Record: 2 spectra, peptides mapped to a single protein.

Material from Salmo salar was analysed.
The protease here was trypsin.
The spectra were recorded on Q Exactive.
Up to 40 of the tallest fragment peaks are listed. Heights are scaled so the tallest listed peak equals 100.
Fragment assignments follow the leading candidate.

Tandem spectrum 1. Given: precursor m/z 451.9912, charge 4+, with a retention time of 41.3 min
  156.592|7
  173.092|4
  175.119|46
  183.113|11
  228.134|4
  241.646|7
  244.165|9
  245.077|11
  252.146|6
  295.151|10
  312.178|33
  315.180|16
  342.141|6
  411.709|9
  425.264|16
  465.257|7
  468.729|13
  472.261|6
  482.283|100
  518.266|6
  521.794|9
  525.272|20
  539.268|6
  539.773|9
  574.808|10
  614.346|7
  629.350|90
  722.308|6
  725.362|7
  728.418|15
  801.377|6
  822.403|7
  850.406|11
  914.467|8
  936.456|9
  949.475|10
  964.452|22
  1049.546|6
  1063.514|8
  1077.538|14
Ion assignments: {"156.592": "y2^2", "175.119": "y1", "228.134": "b2", "241.646": "y4^2", "295.151": "y2-17", "312.178": "y2", "315.180": "y5^2", "425.264": "y3", "465.257": "y4-17", "482.283": "y4", "539.268": "b9^2", "629.350": "y5", "725.362": "y12^2", "914.467": "b8", "1077.538": "b9"}
Assignment: INKDRTEGYVFGLHR
Est. probability: 0.98

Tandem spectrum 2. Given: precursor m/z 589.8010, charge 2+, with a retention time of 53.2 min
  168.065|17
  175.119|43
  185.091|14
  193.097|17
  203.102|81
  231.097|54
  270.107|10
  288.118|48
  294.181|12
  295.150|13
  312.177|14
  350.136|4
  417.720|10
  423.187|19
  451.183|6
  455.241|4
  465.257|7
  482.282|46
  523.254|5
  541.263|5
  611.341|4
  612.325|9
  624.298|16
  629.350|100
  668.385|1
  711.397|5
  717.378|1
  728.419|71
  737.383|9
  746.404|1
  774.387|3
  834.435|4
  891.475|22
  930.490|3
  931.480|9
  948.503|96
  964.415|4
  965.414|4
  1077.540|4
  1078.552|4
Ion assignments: {"175.119": "y1", "203.102": "a2", "231.097": "b2", "270.107": "b3-18", "288.118": "b3", "295.150": "y2-17", "312.177": "y2", "350.136": "internal EGY", "423.187": "a4", "451.183": "b4", "455.241": "internal FGLH", "465.257": "y4-17", "482.282": "y4", "612.325": "y5-17", "629.350": "y5", "711.397": "y6-17", "728.419": "y6", "891.475": "y7", "931.480": "y8-17", "948.503": "y8", "1077.540": "y9", "1078.552": "y9 isotope"}
Assignment: TEGYVFGLHR
Est. probability: 0.99

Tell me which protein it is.
Fetuin B (fetub, A0A1S3KK24).

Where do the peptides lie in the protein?
INKDRTEGYVFGLHR (45-59), TEGYVFGLHR (50-59).

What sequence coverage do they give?
3%, that is 15 of 515 residues.